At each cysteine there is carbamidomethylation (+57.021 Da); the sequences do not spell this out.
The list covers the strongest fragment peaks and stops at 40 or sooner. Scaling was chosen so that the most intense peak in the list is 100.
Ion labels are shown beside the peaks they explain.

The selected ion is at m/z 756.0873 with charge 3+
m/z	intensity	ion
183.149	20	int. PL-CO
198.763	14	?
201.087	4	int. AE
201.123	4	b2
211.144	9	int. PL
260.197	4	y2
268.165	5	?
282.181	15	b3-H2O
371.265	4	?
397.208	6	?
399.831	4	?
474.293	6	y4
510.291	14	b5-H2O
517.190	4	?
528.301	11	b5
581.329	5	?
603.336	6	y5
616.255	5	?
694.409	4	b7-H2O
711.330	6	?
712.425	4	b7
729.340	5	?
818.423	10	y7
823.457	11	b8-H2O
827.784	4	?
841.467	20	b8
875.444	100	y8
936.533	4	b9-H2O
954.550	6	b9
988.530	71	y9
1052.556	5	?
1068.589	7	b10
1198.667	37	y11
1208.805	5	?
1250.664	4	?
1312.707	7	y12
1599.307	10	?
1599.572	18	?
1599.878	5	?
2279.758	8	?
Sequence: LSVVELAELNPLLGSQEDVLK (very strong, 99%)
Monoisotopic mass: 2265.2468 Da; Share of listed intensity explained: 76%; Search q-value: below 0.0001; Protein match: Arginase (Q6WVP6)

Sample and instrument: The sample was prepared from Schistosoma mansoni. Sample conditions: material: esophageal fragment of adult worm; time: adult, 45 days after mouse infection. enzyme=trypsin. Acquisition instrument: Q Exactive HF.